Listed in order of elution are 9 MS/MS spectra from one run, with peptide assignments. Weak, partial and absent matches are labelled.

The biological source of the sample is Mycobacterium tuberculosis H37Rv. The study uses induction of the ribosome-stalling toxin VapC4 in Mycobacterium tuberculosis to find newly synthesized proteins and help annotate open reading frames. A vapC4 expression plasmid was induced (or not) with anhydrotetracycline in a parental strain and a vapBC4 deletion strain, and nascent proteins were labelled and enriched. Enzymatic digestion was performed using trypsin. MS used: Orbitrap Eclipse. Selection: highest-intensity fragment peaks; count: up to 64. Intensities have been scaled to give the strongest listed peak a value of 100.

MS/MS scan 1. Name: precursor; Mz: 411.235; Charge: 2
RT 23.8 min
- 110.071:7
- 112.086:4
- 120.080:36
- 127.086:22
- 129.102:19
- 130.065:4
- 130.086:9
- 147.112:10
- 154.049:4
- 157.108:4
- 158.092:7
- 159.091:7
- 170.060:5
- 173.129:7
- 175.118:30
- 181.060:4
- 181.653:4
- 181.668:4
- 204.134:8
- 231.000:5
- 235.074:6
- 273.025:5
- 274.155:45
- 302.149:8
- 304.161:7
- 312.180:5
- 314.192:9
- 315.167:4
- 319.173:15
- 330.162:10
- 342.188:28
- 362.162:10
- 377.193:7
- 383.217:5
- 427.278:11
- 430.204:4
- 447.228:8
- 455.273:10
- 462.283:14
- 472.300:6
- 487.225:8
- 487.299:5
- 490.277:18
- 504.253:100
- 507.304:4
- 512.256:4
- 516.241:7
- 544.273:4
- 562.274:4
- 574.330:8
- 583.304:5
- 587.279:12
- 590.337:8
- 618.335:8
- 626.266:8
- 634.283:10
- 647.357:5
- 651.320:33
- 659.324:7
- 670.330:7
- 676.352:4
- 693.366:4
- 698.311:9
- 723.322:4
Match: RYGIQGK (probable)
Elemental formula: C36H60N12O10
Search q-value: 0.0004
Protein's organism: Mycobacterium tuberculosis
Order not fixed by the main ion series: R1-G3
Matched peaks:
- 110.071:7 none
- 112.086:4 immonium R-NH3
- 120.080:36 none
- 127.086:22 none
- 129.102:19 y1-H2O
- 130.065:4 none
- 130.086:9 y1-NH3
- 147.112:10 y1
- 154.049:4 none
- 157.108:4 none
- 158.092:7 none
- 159.091:7 none
- 170.060:5 none
- 173.129:7 none
- 175.118:30 none
- 181.060:4 none
- 181.653:4 none
- 181.668:4 none
- 204.134:8 y2
- 231.000:5 none
- 235.074:6 none
- 273.025:5 none
- 274.155:45 none
- 302.149:8 none
- 304.161:7 none
- 312.180:5 none
- 314.192:9 none
- 315.167:4 y3-NH3
- 319.173:15 none
- 330.162:10 none
- 342.188:28 none
- 362.162:10 none
- 377.193:7 b3
- 383.217:5 none
- 427.278:11 none
- 430.204:4 none
- 447.228:8 none
- 455.273:10 none
- 462.283:14 a4
- 472.300:6 none
- 487.225:8 none
- 487.299:5 none
- 490.277:18 b4
- 504.253:100 none
- 507.304:4 none
- 512.256:4 none
- 516.241:7 none
- 544.273:4 none
- 562.274:4 none
- 574.330:8 none
- 583.304:5 none
- 587.279:12 none
- 590.337:8 a5
- 618.335:8 b5
- 626.266:8 none
- 634.283:10 none
- 647.357:5 none
- 651.320:33 none
- 659.324:7 none
- 670.330:7 none
- 676.352:4 none
- 693.366:4 none
- 698.311:9 none
- 723.322:4 none

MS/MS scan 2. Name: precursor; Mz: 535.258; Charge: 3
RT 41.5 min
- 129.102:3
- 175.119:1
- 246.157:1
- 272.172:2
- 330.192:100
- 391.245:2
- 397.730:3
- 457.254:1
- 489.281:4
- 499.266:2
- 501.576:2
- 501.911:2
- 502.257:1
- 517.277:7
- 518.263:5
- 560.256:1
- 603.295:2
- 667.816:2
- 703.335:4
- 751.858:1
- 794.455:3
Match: TPAESDTERIEEAR (probable)
Elemental formula: C64H106N20O28
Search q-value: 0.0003
Protein's organism: Mycobacterium tuberculosis
Order not fixed by the main ion series: S5-D6, T7-E12
Matched peaks:
- 129.102:3 none
- 175.119:1 y1
- 246.157:1 y2
- 272.172:2 none
- 330.192:100 none
- 391.245:2 none
- 397.730:3 none
- 457.254:1 none
- 489.281:4 none
- 499.266:2 none
- 501.576:2 y13 3+
- 501.911:2 y13 3+ iso1
- 502.257:1 y8 2+
- 517.277:7 none
- 518.263:5 none
- 560.256:1 none
- 603.295:2 y10 2+
- 667.816:2 y11 2+
- 703.335:4 y12 2+
- 751.858:1 y13 2+
- 794.455:3 none

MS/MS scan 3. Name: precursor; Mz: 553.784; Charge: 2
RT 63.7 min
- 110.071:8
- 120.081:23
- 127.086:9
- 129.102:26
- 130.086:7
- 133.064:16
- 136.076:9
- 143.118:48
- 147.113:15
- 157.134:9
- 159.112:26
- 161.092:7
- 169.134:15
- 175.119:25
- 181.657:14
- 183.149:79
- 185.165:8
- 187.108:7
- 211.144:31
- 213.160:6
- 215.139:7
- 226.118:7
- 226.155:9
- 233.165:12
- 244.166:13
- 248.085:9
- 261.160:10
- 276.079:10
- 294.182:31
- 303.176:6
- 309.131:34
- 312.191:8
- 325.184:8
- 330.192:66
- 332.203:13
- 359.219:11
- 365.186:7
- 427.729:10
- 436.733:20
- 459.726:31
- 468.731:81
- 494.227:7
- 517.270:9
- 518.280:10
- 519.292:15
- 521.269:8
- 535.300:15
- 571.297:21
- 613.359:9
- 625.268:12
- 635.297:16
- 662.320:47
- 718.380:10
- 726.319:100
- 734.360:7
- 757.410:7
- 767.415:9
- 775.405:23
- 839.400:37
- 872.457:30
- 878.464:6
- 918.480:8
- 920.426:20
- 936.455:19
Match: GIPLTMEM(ox)AK (secure)
Elemental formula: C47H83N11O15S2
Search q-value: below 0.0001
Protein's organism: Mycobacterium tuberculosis
Order not fixed by the main ion series: G1-I2, M8-A9
Matched peaks:
- 110.071:8 none
- 120.081:23 none
- 127.086:9 none
- 129.102:26 y1-H2O
- 130.086:7 y1-NH3
- 133.064:16 none
- 136.076:9 none
- 143.118:48 a2
- 147.113:15 y1
- 157.134:9 none
- 159.112:26 none
- 161.092:7 none
- 169.134:15 none
- 175.119:25 none
- 181.657:14 none
- 183.149:79 none
- 185.165:8 none
- 187.108:7 none
- 211.144:31 none
- 213.160:6 none
- 215.139:7 none
- 226.118:7 none
- 226.155:9 none
- 233.165:12 none
- 244.166:13 none
- 248.085:9 none
- 261.160:10 none
- 276.079:10 none
- 294.182:31 internal-PLT-H2O
- 303.176:6 none
- 309.131:34 none
- 312.191:8 internal-PLT
- 325.184:8 none
- 330.192:66 none
- 332.203:13 none
- 359.219:11 none
- 365.186:7 y3
- 427.729:10 none
- 436.733:20 y8-CH4SO 2+
- 459.726:31 y8-H2O 2+
- 468.731:81 y8 2+
- 494.227:7 y4
- 517.270:9 none
- 518.280:10 none
- 519.292:15 none
- 521.269:8 none
- 535.300:15 none
- 571.297:21 none
- 613.359:9 none
- 625.268:12 y5
- 635.297:16 none
- 662.320:47 y6-CH4SO
- 718.380:10 none
- 726.319:100 y6
- 734.360:7 none
- 757.410:7 none
- 767.415:9 none
- 775.405:23 y7-CH4SO
- 839.400:37 y7
- 872.457:30 y8-CH4SO
- 878.464:6 none
- 918.480:8 none
- 920.426:20 none
- 936.455:19 y8

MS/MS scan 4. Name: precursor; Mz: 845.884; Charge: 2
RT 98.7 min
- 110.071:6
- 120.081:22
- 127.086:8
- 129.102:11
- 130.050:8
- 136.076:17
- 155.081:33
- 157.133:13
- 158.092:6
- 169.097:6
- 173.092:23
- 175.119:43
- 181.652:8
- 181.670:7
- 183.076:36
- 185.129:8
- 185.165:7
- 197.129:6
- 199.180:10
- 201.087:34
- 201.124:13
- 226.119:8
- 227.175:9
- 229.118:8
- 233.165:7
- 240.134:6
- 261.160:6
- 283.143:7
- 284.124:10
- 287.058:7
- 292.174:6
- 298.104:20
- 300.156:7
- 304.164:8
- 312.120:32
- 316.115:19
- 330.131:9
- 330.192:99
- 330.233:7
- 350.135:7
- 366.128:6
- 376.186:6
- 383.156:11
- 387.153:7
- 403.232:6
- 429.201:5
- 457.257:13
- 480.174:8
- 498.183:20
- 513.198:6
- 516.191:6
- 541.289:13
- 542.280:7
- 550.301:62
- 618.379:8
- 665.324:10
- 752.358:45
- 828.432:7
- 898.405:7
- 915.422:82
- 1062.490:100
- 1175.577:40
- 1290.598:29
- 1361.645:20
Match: EAEADLFYSDFVER (secure)
Elemental formula: C76H107N17O27
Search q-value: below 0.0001
Protein's organism: Mycobacterium tuberculosis
Order not fixed by the main ion series: E1-A2
Matched peaks:
- 110.071:6 none
- 120.081:22 immonium F
- 127.086:8 none
- 129.102:11 none
- 130.050:8 none
- 136.076:17 immonium Y
- 155.081:33 none
- 157.133:13 none
- 158.092:6 y1-NH3
- 169.097:6 none
- 173.092:23 a2
- 175.119:43 y1
- 181.652:8 none
- 181.670:7 none
- 183.076:36 b2-H2O
- 185.129:8 none
- 185.165:7 none
- 197.129:6 none
- 199.180:10 none
- 201.087:34 b2
- 201.124:13 internal-DL-CO
- 226.119:8 none
- 227.175:9 none
- 229.118:8 internal-DL
- 233.165:7 internal-LF-CO
- 240.134:6 none
- 261.160:6 internal-LF
- 283.143:7 none
- 284.124:10 none
- 287.058:7 none
- 292.174:6 none
- 298.104:20 internal-EAD-H2O
- 300.156:7 internal-ADL
- 304.164:8 y2
- 312.120:32 b3-H2O
- 316.115:19 internal-EAD
- 330.131:9 b3
- 330.192:99 none
- 330.233:7 none
- 350.135:7 internal-SDF
- 366.128:6 internal-YSD
- 376.186:6 internal-DLF
- 383.156:11 b4-H2O
- 387.153:7 internal-AEAD
- 403.232:6 y3
- 429.201:5 internal-EADL
- 457.257:13 none
- 480.174:8 none
- 498.183:20 b5-H2O
- 513.198:6 internal-FYSD
- 516.191:6 b5
- 541.289:13 none
- 542.280:7 none
- 550.301:62 y4
- 618.379:8 none
- 665.324:10 y5
- 752.358:45 y6
- 828.432:7 none
- 898.405:7 y7-NH3
- 915.422:82 y7
- 1062.490:100 y8
- 1175.577:40 y9
- 1290.598:29 y10
- 1361.645:20 y11

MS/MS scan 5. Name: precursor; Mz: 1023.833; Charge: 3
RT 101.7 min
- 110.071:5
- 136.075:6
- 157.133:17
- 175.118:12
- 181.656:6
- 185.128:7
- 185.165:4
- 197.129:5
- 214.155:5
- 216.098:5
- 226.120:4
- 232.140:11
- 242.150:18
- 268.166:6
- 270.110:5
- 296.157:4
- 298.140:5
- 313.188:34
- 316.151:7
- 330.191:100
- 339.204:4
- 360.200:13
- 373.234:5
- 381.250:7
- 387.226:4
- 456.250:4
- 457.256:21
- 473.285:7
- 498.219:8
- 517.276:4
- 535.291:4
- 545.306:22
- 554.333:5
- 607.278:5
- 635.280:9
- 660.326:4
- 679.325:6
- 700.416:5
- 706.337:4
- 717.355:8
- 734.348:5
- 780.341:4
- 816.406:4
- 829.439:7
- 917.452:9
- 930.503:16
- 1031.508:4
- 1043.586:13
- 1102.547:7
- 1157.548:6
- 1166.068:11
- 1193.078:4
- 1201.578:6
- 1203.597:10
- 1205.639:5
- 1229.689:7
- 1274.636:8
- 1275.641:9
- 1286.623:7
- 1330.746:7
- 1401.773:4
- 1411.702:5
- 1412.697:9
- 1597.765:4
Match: VTDVSYDGQGC(cam)SISQAATSVLTEQVIGQR (probable)
Elemental formula: C127H209N37O49S
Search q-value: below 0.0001
Protein's organism: Mycobacterium tuberculosis
Order not fixed by the main ion series: V1-D3, V4-D7, G8-A16, S19-V20, T22-E23, Q24-V25, G27-Q28
Matched peaks:
- 110.071:5 none
- 136.075:6 immonium Y
- 157.133:17 none
- 175.118:12 y1
- 181.656:6 none
- 185.128:7 none
- 185.165:4 none
- 197.129:5 none
- 214.155:5 none
- 216.098:5 none
- 226.120:4 none
- 232.140:11 none
- 242.150:18 none
- 268.166:6 none
- 270.110:5 none
- 296.157:4 none
- 298.140:5 b3-H2O
- 313.188:34 none
- 316.151:7 b3
- 330.191:100 none
- 339.204:4 none
- 360.200:13 y3
- 373.234:5 none
- 381.250:7 none
- 387.226:4 none
- 456.250:4 none
- 457.256:21 none
- 473.285:7 y4
- 498.219:8 none
- 517.276:4 none
- 535.291:4 none
- 545.306:22 none
- 554.333:5 none
- 607.278:5 none
- 635.280:9 none
- 660.326:4 none
- 679.325:6 none
- 700.416:5 y6
- 706.337:4 none
- 717.355:8 none
- 734.348:5 none
- 780.341:4 b7
- 816.406:4 none
- 829.439:7 none
- 917.452:9 none
- 930.503:16 y8
- 1031.508:4 none
- 1043.586:13 y9
- 1102.547:7 none
- 1157.548:6 none
- 1166.068:11 none
- 1193.078:4 none
- 1201.578:6 none
- 1203.597:10 none
- 1205.639:5 none
- 1229.689:7 y11
- 1274.636:8 none
- 1275.641:9 none
- 1286.623:7 none
- 1330.746:7 y12
- 1401.773:4 y13
- 1411.702:5 none
- 1412.697:9 none
- 1597.765:4 none
Likely co-fragmented peptide: AIQLAGLAPGDIDHVNAHATGTQVGDLAEGR/3 at m/z 1023.19, with b2 at 185.128, y2 at 232.140, b3 at 313.188, y5 at 545.306, b6 at 554.333, y7 at 717.355, y11 at 1102.547, y12 at 1203.597, y13 at 1274.636, y14 at 1411.702

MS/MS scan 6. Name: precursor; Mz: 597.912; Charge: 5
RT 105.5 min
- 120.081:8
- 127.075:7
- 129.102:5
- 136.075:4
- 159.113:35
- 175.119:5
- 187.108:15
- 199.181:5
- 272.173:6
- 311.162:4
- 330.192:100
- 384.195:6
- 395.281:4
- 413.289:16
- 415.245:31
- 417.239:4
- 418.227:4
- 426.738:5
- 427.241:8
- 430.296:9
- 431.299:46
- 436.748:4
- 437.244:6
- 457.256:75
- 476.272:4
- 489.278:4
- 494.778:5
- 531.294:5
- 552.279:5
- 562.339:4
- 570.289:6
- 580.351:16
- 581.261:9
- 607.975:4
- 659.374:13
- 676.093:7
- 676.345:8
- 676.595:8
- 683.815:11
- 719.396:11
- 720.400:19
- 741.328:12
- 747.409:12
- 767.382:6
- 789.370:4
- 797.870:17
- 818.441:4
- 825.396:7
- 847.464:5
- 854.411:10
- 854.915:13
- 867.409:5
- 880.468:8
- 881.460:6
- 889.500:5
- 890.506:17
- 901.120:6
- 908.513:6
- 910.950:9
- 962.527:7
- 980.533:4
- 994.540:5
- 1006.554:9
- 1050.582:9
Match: SVVPVRDQNGLLILDHDEHMRPDTTK (uncertain)
Matched peaks:
- 120.081:8 none
- 127.075:7 none
- 129.102:5 y1-H2O
- 136.075:4 none
- 159.113:35 a2
- 175.119:5 none
- 187.108:15 b2
- 199.181:5 none
- 272.173:6 none
- 311.162:4 none
- 330.192:100 none
- 384.195:6 none
- 395.281:4 none
- 413.289:16 none
- 415.245:31 none
- 417.239:4 none
- 418.227:4 none
- 426.738:5 none
- 427.241:8 none
- 430.296:9 none
- 431.299:46 none
- 436.748:4 none
- 437.244:6 none
- 457.256:75 none
- 476.272:4 none
- 489.278:4 none
- 494.778:5 none
- 531.294:5 none
- 552.279:5 none
- 562.339:4 none
- 570.289:6 none
- 580.351:16 none
- 581.261:9 none
- 607.975:4 none
- 659.374:13 none
- 676.093:7 none
- 676.345:8 none
- 676.595:8 none
- 683.815:11 y11 2+
- 719.396:11 none
- 720.400:19 none
- 741.328:12 y12 2+
- 747.409:12 none
- 767.382:6 none
- 789.370:4 none
- 797.870:17 y13 2+
- 818.441:4 none
- 825.396:7 none
- 847.464:5 none
- 854.411:10 y14 2+
- 854.915:13 y14 2+ iso1
- 867.409:5 none
- 880.468:8 none
- 881.460:6 none
- 889.500:5 none
- 890.506:17 none
- 901.120:6 none
- 908.513:6 none
- 910.950:9 y15 2+
- 962.527:7 none
- 980.533:4 none
- 994.540:5 none
- 1006.554:9 none
- 1050.582:9 none

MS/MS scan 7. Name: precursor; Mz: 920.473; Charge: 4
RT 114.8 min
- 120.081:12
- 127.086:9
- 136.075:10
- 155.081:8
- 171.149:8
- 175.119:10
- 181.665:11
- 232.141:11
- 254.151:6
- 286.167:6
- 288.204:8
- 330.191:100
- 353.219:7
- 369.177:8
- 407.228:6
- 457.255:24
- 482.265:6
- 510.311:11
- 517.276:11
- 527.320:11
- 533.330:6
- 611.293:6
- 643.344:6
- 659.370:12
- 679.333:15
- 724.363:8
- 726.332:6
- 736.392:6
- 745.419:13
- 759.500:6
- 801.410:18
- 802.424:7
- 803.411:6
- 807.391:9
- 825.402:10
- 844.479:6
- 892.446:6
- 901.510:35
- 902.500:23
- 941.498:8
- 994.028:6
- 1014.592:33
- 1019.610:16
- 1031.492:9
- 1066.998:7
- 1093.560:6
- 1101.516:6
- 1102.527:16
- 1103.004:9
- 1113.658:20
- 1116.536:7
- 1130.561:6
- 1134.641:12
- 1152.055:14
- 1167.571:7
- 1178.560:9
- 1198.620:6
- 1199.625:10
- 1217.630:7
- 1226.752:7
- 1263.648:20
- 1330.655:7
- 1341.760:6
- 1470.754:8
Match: FDKGYISGYFVTDPERQEAVLEDPYILLVSSK (probable)
Elemental formula: C170H256N38O53
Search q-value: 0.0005
Protein's organism: Mycobacterium tuberculosis
Order not fixed by the main ion series: F1-Y5, S7-Y9, T12-R16, Q17-E18, L21-E22, P24-Y25, L28-K32
Matched peaks:
- 120.081:12 immonium F
- 127.086:9 none
- 136.075:10 immonium Y
- 155.081:8 none
- 171.149:8 none
- 175.119:10 none
- 181.665:11 none
- 232.141:11 none
- 254.151:6 none
- 286.167:6 none
- 288.204:8 none
- 330.191:100 none
- 353.219:7 none
- 369.177:8 none
- 407.228:6 none
- 457.255:24 none
- 482.265:6 none
- 510.311:11 y9 2+
- 517.276:11 none
- 527.320:11 none
- 533.330:6 y5
- 611.293:6 b5
- 643.344:6 none
- 659.370:12 none
- 679.333:15 none
- 724.363:8 b6
- 726.332:6 none
- 736.392:6 none
- 745.419:13 none
- 759.500:6 y7
- 801.410:18 y21 3+
- 802.424:7 none
- 803.411:6 none
- 807.391:9 none
- 825.402:10 none
- 844.479:6 none
- 892.446:6 none
- 901.510:35 none
- 902.500:23 y16 2+
- 941.498:8 none
- 994.028:6 none
- 1014.592:33 none
- 1019.610:16 y9
- 1031.492:9 b9
- 1066.998:7 b18 2+
- 1093.560:6 none
- 1101.516:6 none
- 1102.527:16 b19 2+
- 1103.004:9 none
- 1113.658:20 none
- 1116.536:7 none
- 1130.561:6 none
- 1134.641:12 y10
- 1152.055:14 b20 2+
- 1167.571:7 none
- 1178.560:9 b10
- 1198.620:6 none
- 1199.625:10 none
- 1217.630:7 none
- 1226.752:7 none
- 1263.648:20 none
- 1330.655:7 b23 2+
- 1341.760:6 none
- 1470.754:8 none
Likely co-fragmented peptide: GPVDEDLVLGVTLIADGR/2 at m/z 920.00, with b2 at 155.081, y1 at 175.119, y2 at 232.141, b3 at 254.151, b4 at 369.177, b7 at 726.332, y7 at 745.419, b8 at 825.402, y9 at 901.510, y10 at 1014.592, y11 at 1113.658, y12 at 1226.752

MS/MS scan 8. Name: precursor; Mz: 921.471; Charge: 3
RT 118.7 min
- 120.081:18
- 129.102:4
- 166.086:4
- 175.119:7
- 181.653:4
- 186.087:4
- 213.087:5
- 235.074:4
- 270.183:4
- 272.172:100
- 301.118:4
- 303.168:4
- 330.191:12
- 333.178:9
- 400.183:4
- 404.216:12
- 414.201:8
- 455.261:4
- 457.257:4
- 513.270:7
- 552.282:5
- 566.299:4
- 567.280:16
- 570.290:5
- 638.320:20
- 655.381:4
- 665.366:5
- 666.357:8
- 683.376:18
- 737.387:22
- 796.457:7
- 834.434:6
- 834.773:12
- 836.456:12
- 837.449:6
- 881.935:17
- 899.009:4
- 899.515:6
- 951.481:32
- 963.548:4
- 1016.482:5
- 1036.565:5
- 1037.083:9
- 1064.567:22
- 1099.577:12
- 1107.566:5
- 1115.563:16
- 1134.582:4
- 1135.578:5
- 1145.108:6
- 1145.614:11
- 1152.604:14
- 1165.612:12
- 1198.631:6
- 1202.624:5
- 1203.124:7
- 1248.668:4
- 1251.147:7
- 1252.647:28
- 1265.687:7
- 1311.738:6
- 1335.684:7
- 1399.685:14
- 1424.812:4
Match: GGFPDGC(cam)FQTLLVSSGAVEAILRDPR (probable)
Elemental formula: C121H192N34O38S
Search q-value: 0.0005
Protein's organism: Mycobacterium tuberculosis
Order not fixed by the main ion series: G1-F3, G6-C7, F8-Q9, T10-D24
Matched peaks:
- 120.081:18 immonium F
- 129.102:4 none
- 166.086:4 none
- 175.119:7 y1
- 181.653:4 none
- 186.087:4 none
- 213.087:5 none
- 235.074:4 none
- 270.183:4 none
- 272.172:100 y2
- 301.118:4 none
- 303.168:4 none
- 330.191:12 none
- 333.178:9 none
- 400.183:4 none
- 404.216:12 none
- 414.201:8 none
- 455.261:4 none
- 457.257:4 none
- 513.270:7 none
- 552.282:5 none
- 566.299:4 none
- 567.280:16 none
- 570.290:5 none
- 638.320:20 none
- 655.381:4 none
- 665.366:5 none
- 666.357:8 none
- 683.376:18 none
- 737.387:22 none
- 796.457:7 none
- 834.434:6 y23 3+
- 834.773:12 y23 3+ iso1
- 836.456:12 none
- 837.449:6 none
- 881.935:17 none
- 899.009:4 y17 2+
- 899.515:6 y17 2+ iso1
- 951.481:32 none
- 963.548:4 none
- 1016.482:5 none
- 1036.565:5 y19 2+
- 1037.083:9 none
- 1064.567:22 none
- 1099.577:12 none
- 1107.566:5 none
- 1115.563:16 none
- 1134.582:4 none
- 1135.578:5 none
- 1145.108:6 y21 2+
- 1145.614:11 y21 2+ iso1
- 1152.604:14 none
- 1165.612:12 none
- 1198.631:6 none
- 1202.624:5 y22 2+
- 1203.124:7 y22 2+ iso1
- 1248.668:4 none
- 1251.147:7 y23 2+
- 1252.647:28 none
- 1265.687:7 y12-H2O
- 1311.738:6 none
- 1335.684:7 none
- 1399.685:14 none
- 1424.812:4 none
Likely co-fragmented peptide: LDGQVGIIGNGAGLVM(ox)STLDVVAYAGEK/3 at m/z 921.81, with y3 at 333.178, y4 at 404.216, b4 at 414.201, b5 at 513.270, y5 at 567.280, b6 at 570.290, y6 at 638.320, b7 at 683.376, y7 at 737.387, b8 at 796.457, y8 at 836.456, y9 at 951.481, y10 at 1064.567, b13 at 1152.604, y11 at 1165.612, y12 at 1252.647, y13 at 1399.685

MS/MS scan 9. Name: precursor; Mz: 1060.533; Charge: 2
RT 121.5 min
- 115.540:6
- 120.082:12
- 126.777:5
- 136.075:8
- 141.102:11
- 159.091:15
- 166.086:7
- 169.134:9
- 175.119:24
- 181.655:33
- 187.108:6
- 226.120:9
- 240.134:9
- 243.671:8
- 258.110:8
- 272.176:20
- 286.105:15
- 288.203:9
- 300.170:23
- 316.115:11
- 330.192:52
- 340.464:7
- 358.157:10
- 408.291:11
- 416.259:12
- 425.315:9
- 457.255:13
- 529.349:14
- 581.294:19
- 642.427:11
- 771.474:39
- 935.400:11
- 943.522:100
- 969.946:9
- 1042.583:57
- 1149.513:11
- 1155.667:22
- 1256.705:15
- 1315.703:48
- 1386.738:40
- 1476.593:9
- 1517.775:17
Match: LWSSEMAC(cam)LVGDELLQIR (secure)
Elemental formula: C92H150N24O29S2
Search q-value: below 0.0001
Protein's organism: Mycobacterium tuberculosis
Order not fixed by the main ion series: L1-W2, S3-E5, G11-D12
Matched peaks:
- 115.540:6 none
- 120.082:12 none
- 126.777:5 none
- 136.075:8 none
- 141.102:11 none
- 159.091:15 immonium W
- 166.086:7 none
- 169.134:9 none
- 175.119:24 y1
- 181.655:33 none
- 187.108:6 none
- 226.120:9 none
- 240.134:9 none
- 243.671:8 none
- 258.110:8 none
- 272.176:20 a2
- 286.105:15 none
- 288.203:9 y2
- 300.170:23 b2
- 316.115:11 none
- 330.192:52 none
- 340.464:7 none
- 358.157:10 internal-DEL
- 408.291:11 none
- 416.259:12 y3
- 425.315:9 none
- 457.255:13 none
- 529.349:14 y4
- 581.294:19 none
- 642.427:11 y5
- 771.474:39 y6
- 935.400:11 none
- 943.522:100 y8
- 969.946:9 none
- 1042.583:57 y9
- 1149.513:11 none
- 1155.667:22 y10
- 1256.705:15 none
- 1315.703:48 y11
- 1386.738:40 y12
- 1476.593:9 none
- 1517.775:17 y13